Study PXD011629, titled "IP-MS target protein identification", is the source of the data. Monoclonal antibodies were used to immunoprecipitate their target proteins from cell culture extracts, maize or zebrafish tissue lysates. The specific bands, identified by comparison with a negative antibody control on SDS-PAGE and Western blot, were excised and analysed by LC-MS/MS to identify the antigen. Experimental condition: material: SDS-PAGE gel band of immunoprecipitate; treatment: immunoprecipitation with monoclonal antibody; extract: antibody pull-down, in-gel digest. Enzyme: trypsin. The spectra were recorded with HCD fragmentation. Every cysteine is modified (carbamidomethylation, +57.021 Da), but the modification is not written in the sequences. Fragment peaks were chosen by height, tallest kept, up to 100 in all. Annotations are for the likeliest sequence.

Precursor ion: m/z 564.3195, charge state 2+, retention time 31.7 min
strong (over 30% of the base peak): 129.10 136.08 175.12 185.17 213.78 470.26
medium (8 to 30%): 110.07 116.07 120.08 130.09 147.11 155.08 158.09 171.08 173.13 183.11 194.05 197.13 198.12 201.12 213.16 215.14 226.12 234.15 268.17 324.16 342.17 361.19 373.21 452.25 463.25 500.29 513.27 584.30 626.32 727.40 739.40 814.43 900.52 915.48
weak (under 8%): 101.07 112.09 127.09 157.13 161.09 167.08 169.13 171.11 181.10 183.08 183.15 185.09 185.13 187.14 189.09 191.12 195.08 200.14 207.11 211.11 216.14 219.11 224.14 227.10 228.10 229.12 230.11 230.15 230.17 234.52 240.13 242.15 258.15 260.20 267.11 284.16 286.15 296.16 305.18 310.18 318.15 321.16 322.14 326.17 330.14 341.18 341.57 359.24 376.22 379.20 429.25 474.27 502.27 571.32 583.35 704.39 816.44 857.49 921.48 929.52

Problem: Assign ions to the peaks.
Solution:
y1 147.11
y3 373.21
y4 470.26
y5 583.35
y7 727.40
y8 814.43
y9 915.48
b2 213.16
y1-H2O 129.10
y1-NH3 130.09
y2-H2O 258.15
y4-H2O 452.25
a2 185.17
PPE internal 324.16

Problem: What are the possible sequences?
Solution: {"VLTSGSLPPEK": "99%"}

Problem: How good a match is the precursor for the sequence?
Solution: By calculation the m/z is 564.3190, which means an error of +0.9 ppm.